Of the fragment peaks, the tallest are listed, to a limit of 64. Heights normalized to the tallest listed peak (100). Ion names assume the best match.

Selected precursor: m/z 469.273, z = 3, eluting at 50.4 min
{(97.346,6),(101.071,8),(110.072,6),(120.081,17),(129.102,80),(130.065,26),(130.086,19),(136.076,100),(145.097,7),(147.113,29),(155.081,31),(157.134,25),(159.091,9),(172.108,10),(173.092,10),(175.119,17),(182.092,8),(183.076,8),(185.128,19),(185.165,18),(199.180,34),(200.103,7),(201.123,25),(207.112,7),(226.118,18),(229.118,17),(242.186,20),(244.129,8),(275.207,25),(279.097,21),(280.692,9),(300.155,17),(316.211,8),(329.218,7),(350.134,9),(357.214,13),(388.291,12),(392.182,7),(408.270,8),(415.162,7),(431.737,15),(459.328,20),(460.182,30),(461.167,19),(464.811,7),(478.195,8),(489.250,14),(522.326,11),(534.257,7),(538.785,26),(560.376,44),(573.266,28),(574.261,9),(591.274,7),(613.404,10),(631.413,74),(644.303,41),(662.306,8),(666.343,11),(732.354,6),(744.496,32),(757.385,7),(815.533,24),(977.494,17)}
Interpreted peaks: a(1) 101.07; y(1)-H2O 129.10; y(1)-NH3 130.09; immonium Y 136.08; internal AT-CO 145.10; y(1) 147.11; internal AT-H2O 155.08; internal LA-CO 157.13; a(2) 172.11; internal AT 173.09; b(2)-H2O 182.09; b(2)-NH3 183.08; internal LA 185.13; b(2) 200.10; internal DL-CO 201.12; internal ATA-H2O 226.12; internal DL 229.12; internal LK 242.19; internal ATA 244.13; y(2) 275.21; internal YD 279.10; y(5)++ 280.69; internal DLA 300.16; y(6)++ 316.21; internal AYD 350.13; internal ALAT 357.21; y(3) 388.29; internal YDL 392.18; y(8)++ 408.27; y(4) 459.33; b(4)-H2O 460.18; b(4)-NH3 461.17; y(9)++ 464.81; b(4) 478.20; y(10)++ 522.33; y(5) 560.38; b(5)-H2O 573.27; b(5) 591.27; y(6)-H2O 613.40; y(6) 631.41; b(6)-H2O 644.30; y(7) 744.50; b(7)-H2O 757.39; y(8) 815.53
What it could be: {"QAYDLALATALKK": "firm, 99%"}
PTMs: none | Intensity explained: 78% | Backbone bonds with an ion: 11 of 12 | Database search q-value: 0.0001 | Stretches of unproven order: Q1-A2

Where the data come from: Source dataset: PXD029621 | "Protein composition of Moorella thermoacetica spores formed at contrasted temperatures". In terms of species, the sample is from Moorella thermoacetica ATCC 39073. Conditions of this sample: strain: ATCC 39073; material: spores; treatment: sporulation at 55 °C; medium: meat liver agar; extract: total spore protein extract. Digestion of the proteins employed trypsin. Instrument used: Exactive Plus. Fragmentation used: HCD.